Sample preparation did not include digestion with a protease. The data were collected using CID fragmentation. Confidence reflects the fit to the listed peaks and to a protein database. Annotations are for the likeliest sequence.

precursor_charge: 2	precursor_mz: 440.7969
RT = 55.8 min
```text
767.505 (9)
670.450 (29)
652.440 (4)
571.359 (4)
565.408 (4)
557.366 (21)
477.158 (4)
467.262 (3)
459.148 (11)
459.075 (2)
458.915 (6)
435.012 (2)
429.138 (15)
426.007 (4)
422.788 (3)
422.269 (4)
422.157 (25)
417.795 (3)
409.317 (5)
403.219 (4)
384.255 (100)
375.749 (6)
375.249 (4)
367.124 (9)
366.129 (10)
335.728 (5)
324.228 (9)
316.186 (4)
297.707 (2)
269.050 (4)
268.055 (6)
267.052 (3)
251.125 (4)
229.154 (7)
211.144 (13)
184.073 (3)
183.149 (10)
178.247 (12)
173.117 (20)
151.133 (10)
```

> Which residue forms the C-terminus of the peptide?
It is leucine or isoleucine (L/I).

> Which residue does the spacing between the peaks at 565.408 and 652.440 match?
The two peaks differ by 87.032; this matches serine (S), residue mass 87.032.

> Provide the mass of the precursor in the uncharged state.
Result 879.579 Da; calc: (m/z − 1.00728) × 2.

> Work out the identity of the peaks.
y(2)+ +PL (229.154); y(3)+ +S (316.186); y(5)+ +LK (557.366); y(6)+ +L (670.450); y(6)++ (335.728); y(7)+ +P (767.505); y(7)++ (384.255); b(2)+ +LP (211.144); b(3)+ +L (324.228); b(5)+ +LK (565.408); b(6)+ +S (652.440); b(7)++ +P (375.249); a(2)+ (183.149)

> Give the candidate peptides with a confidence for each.
LPLLKSPL - 90%; alternatively IPLKISPL - 5%
The fragments do not clearly separate these candidates.

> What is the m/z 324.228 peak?
The signal at m/z 324.228 is annotated b(3)+: the first 3 residues (LPL), charge 1+.

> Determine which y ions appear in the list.
y2, y3, y5, y6 and y7.

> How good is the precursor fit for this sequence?
The expected m/z is 440.7969, making the error -0.1 ppm.